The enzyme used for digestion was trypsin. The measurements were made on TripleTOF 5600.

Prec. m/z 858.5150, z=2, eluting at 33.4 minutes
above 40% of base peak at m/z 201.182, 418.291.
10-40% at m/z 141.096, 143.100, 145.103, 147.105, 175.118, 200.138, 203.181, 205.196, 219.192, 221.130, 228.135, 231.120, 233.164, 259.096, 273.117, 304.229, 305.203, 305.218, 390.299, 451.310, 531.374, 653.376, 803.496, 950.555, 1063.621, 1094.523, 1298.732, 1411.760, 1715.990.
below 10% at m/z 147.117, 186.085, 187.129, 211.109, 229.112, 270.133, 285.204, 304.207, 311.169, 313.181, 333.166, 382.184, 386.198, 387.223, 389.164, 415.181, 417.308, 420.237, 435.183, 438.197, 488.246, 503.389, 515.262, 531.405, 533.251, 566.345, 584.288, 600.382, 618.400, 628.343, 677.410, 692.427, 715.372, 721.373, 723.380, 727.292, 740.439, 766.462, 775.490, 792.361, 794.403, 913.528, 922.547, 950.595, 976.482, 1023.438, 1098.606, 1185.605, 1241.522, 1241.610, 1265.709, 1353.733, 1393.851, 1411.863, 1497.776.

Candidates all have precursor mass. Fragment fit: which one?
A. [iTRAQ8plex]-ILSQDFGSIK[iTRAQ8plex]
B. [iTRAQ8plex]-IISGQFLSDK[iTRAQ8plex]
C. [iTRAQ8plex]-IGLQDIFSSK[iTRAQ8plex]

B
The matched b and y ions number 6 for A, 12 for B and 4 for C.

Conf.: 0.99
Matched peaks: 273.117 int(SGQ); 390.299 a1; 418.291 b1; 451.310 y1; 503.389 a2; 531.374 b2; 566.345 y2; 653.376 y3; 766.462 y4; 803.496 b5; 913.528 y5; 950.555 b6; 1098.606 y7; 1265.709 b9; 1298.732 y9